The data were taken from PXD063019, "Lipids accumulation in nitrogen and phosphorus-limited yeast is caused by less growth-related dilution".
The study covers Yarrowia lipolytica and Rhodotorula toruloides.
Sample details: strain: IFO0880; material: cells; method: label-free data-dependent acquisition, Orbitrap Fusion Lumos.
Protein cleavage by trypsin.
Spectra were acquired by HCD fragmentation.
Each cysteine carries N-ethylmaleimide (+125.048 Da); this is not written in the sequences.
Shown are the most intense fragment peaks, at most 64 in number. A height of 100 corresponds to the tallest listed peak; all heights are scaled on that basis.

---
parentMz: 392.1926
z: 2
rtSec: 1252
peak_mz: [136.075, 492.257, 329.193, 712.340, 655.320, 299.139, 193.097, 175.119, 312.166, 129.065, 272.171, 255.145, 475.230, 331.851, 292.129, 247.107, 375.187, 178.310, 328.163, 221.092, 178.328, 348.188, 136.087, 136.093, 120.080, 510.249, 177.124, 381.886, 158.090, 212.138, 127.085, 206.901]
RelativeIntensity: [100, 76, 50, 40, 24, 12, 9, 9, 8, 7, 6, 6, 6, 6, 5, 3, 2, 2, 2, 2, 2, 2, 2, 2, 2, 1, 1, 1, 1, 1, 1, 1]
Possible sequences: {"AGYYGPR": "high"}
Modifications: none; Elemental formula: C36H50N10O10; Share of listed intensity explained: 89%; Bond coverage: 6 of 6; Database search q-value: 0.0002; Measured neutral mass: 782.371 Da
Fragment assignments:
136.08 Y immonium
492.26 y4
329.19 y3
712.34 y6
655.32 y5
193.10 internal GY-CO
175.12 y1
312.17 y3-NH3
129.07 b2
272.17 y2
255.15 y2-NH3
475.23 y4-NH3
292.13 b3
328.16 y5^2
221.09 internal GY
158.09 y1-NH3